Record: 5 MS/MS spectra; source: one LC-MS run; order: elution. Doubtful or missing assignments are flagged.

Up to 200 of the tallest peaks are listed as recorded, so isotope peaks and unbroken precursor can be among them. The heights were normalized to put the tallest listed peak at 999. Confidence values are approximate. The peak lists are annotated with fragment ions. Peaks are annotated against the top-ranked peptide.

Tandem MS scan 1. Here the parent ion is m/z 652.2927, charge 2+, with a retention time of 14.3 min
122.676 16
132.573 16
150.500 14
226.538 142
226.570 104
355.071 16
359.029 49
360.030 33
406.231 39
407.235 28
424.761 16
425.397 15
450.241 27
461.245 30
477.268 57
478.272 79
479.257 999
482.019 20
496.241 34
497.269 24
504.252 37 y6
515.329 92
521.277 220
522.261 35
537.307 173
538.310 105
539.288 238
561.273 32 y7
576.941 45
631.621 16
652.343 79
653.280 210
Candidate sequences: {"EGGGGQAWGTGGGGR": "uncertain, 60%"}

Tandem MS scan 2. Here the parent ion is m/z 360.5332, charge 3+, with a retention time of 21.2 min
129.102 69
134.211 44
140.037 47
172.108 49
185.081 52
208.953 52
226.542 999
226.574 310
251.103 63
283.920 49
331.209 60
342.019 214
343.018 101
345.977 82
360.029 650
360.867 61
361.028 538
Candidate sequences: no reliable match

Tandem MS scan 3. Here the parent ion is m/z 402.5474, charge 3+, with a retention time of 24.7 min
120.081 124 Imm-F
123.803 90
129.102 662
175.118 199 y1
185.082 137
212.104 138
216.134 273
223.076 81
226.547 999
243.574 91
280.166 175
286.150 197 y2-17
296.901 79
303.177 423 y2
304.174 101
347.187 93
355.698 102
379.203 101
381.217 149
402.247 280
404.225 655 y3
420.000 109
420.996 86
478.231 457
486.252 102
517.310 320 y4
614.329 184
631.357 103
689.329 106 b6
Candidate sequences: {"NKFDPSLTQR": "probable, 85%"}
Intensity explained: 31%; Order not fixed by the main ion series: N1-S6

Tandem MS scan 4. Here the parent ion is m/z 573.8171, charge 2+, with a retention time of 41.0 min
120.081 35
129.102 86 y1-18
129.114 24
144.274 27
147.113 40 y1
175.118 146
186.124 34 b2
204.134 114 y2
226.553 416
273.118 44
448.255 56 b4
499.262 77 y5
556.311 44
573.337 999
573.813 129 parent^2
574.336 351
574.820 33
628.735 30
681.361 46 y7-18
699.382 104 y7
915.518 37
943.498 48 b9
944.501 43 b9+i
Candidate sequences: {"KGVYLSHTGGK": "probable, 95%", "RINDLSPFGK": "outside chance, 5%"}
The fragments do not clearly separate these candidates.
Intensity explained: 26%; Order not fixed by the main ion series: K1-G2, V3-Y4, L5-S6, H7-G9

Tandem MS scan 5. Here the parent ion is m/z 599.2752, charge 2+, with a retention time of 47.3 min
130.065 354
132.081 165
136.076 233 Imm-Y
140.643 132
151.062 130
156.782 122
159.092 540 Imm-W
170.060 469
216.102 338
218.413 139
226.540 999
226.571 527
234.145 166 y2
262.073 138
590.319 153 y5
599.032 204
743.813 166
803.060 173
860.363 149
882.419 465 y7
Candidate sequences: {"WEYENELSK": "probable, 85%"}
Intensity explained: 27%; Order not fixed by the main ion series: W1-E2, Y3-E4, N5-L7, S8-K9

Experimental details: Digestion enzyme: trypsin. Source instrument: Orbitrap Exploris 480.